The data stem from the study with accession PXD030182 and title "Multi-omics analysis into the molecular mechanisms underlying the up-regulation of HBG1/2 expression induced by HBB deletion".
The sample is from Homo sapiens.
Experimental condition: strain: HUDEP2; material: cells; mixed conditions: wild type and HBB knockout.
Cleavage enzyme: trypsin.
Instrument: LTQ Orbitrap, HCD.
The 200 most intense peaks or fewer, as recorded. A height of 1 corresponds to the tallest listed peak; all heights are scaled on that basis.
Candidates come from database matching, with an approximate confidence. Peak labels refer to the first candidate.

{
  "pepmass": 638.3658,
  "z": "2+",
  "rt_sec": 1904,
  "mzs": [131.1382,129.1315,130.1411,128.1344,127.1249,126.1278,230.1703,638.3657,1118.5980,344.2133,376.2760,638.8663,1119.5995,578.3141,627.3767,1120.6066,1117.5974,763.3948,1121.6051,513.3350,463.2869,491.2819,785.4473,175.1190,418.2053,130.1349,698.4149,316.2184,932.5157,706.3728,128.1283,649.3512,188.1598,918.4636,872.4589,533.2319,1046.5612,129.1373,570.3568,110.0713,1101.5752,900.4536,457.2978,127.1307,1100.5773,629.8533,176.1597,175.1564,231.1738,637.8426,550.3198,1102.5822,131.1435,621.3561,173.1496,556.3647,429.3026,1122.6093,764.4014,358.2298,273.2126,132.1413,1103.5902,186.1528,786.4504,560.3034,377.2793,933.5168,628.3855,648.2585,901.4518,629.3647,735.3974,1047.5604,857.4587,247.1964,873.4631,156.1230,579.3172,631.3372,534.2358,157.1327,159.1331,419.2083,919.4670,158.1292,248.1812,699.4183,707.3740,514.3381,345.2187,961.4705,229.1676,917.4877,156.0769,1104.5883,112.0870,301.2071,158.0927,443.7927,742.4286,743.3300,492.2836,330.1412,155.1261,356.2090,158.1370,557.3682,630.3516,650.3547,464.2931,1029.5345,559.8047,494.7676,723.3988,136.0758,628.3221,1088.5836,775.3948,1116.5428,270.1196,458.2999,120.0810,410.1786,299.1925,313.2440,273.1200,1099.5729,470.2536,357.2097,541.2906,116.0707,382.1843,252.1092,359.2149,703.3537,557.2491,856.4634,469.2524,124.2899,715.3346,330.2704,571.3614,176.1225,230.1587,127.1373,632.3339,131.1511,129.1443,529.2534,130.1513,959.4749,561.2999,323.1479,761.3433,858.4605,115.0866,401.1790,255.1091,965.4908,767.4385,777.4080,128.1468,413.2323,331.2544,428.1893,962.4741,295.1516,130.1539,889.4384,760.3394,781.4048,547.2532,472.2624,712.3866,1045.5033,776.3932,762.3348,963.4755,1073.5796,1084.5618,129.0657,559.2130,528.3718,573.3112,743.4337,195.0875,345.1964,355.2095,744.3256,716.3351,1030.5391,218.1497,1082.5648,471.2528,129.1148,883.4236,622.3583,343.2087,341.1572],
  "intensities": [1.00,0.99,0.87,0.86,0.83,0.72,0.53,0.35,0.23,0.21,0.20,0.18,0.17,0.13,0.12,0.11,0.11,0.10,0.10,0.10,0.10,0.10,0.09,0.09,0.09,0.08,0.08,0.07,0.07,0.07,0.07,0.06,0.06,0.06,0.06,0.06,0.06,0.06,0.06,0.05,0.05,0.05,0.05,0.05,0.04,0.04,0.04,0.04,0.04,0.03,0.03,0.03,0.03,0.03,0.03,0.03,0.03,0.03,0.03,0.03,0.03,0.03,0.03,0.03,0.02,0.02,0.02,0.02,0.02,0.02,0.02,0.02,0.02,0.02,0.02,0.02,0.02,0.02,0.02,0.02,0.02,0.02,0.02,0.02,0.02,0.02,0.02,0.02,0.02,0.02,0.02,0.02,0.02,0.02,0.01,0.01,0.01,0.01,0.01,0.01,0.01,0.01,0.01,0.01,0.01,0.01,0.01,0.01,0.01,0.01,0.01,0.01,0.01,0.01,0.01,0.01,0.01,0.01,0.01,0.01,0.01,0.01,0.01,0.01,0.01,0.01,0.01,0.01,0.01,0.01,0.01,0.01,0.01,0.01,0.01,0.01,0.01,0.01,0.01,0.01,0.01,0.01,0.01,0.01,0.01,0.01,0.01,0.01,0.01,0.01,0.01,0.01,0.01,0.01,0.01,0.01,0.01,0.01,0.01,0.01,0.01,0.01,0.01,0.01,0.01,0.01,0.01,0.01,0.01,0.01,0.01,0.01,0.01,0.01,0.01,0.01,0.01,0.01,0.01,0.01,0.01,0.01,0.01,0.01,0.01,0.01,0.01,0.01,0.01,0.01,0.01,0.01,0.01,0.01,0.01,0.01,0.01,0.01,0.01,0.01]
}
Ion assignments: 376.2760: y(1) +K(+229.16); 513.3350: y(2) +H; 570.3568: y(3) +G; 627.3767: y(4) +G; 698.4149: y(5) +A; 785.4473: y(6) +S; 932.5157: y(7) +F; 344.2133: b(1) +(+229.16)-N; 491.2819: b(2) +F; 578.3141: b(3) +S; 649.3512: b(4) +A; 706.3728: b(5) +G; 763.3948: b(6) +G; 900.4536: b(7) +H; 767.4385: y(6)-18; 560.3034: b(3)-18; 631.3372: b(4)-18; 883.4236: b(7)-17; 316.2184: a(1); 463.2869: a(2); 550.3198: a(3); 621.3561: a(4); 735.3974: a(6); 872.4589: a(7); 629.3647: precursor-18(2+); 629.8533: precursor-17(2+); 638.3657: precursor(2+); 129.0657: int. AG; 195.0875: int. GH; 252.1092: int. GGH; 273.1200: int. SAGG; 323.1479: int. AGGH; 110.0713: Imm-H; 120.0810: Imm-F; 230.1703: cleaved tag; 126.1278: reporter ion; 127.1249: reporter ion; 127.1307: reporter ion; 127.1373: reporter ion; 128.1283: reporter ion; 128.1344: reporter ion; 129.1315: reporter ion; 129.1373: reporter ion; 129.1443: reporter ion; 130.1349: reporter ion; 130.1411: reporter ion; 131.1382: reporter ion; 131.1435: reporter ion; 131.1511: reporter ion; 132.1413: reporter ion 13C; 231.1738: cleaved tag 13C; 345.2187: b(1) 13C; 377.2793: y(1) 13C; 464.2931: a(2) 13C; 492.2836: b(2) 13C; 514.3381: y(2) 13C; 571.3614: y(3) 13C; 579.3172: b(3) 13C; 622.3583: a(4) 13C; 628.3855: y(4) 13C; 630.3516: precursor-17(2+) 13C; 638.8663: precursor(2+) 13C; 650.3547: b(4) 13C; 699.4183: y(5) 13C; 707.3740: b(5) 13C; 764.4014: b(6) 13C; 786.4504: y(6) 13C; 873.4631: a(7) 13C; 901.4518: b(7) 13C; 933.5168: y(7) 13C
Assignment: (+229.16)-NFSAGGHK(+229.16)
P(correct): 99%
Modifications: a TMT 6/10/11-plex tag on the N-terminus and a TMT 6/10/11-plex tag on K8; Precursor error: +2.6 ppm; Share of listed intensity explained: 77%; Backbone bonds with an ion: 7 of 7; Protein's organism: Homo sapiens; Precursor neutral mass: 1274.717 Da